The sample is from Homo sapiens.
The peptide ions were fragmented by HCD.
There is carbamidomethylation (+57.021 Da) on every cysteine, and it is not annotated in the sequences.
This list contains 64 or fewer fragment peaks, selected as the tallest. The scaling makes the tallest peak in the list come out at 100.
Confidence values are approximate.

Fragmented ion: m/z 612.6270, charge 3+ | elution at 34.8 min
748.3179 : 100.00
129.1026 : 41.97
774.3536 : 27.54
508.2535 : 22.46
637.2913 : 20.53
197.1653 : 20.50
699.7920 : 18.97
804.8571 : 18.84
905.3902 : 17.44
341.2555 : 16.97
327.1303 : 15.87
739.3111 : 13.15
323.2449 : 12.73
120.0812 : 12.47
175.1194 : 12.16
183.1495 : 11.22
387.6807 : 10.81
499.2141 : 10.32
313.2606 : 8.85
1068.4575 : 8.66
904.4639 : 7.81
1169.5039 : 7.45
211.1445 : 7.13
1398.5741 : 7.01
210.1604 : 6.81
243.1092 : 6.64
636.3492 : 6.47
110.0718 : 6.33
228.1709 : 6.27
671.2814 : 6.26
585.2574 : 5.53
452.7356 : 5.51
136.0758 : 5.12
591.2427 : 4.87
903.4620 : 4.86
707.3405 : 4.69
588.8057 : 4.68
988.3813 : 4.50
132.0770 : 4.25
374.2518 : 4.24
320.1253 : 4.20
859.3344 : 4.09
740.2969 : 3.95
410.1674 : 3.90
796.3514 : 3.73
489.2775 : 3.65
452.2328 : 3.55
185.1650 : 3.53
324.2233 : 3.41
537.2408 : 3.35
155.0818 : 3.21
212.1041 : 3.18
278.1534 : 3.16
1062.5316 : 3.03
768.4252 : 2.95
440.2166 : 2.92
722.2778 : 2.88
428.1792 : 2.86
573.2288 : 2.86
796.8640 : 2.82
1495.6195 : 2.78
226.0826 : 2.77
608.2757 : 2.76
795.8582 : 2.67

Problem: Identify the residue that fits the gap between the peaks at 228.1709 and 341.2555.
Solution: The match is leucine or isoleucine (L/I): gap 113.0846, residue mass 113.0841.

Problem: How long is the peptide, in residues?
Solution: The peptide has 16 residues.

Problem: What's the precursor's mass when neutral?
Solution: The calculation (m/z − 1.00728) × 3 returns 1834.859 Da.

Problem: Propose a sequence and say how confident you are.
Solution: KVLPGGDTYMHEGFER [very strong, 99%]

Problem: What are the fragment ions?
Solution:
110.0718: imm(H)
120.0812: imm(F)
136.0758: imm(Y)
155.0818: internal-PG
175.1194: y1+
210.1604: b2-H2O+
211.1445: b2-NH3+
212.1041: internal-PGG
228.1709: b2+
313.2606: a3+
323.2449: b3-H2O+
327.1303: internal-PGGD
341.2555: b3+
387.6807: y6++
428.1792: internal-PGGDT
499.2141: y13+++
508.2535: y4+
585.2574: y9++
591.2427: internal-PGGDTY
637.2913: y5+
671.2814: y11++
699.7920: y12++
739.3111: y13-H2O++
748.3179: y13++
768.4252: b8+
774.3536: y6+
795.8582: y14-H2O++
796.3514: y14-NH3++
804.8571: y14++
905.3902: y7+
1062.5316: b10+
1068.4575: y8+
1169.5039: y9+
1398.5741: y12+
1495.6195: y13+